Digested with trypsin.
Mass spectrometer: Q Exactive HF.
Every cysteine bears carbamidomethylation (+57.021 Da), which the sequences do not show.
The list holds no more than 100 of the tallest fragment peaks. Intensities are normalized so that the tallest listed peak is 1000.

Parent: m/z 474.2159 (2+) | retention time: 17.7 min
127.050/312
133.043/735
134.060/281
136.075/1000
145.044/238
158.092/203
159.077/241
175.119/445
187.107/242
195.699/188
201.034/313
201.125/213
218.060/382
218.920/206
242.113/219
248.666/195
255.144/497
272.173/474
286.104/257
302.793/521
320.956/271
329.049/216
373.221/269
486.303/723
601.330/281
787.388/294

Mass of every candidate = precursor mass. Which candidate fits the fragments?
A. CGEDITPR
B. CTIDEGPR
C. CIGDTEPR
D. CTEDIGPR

CGEDITPR, listed as A. Series b and y, matched ions: 7 for A, 3 for B, 3 for C and 3 for D.

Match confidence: 99%
Peak identities:
mz,ion
133.04,a1
158.09,y1-NH3
175.12,y1
218.06,b2
255.14,y2-NH3
272.17,y2
373.22,y3
486.30,y4
601.33,y5
787.39,y7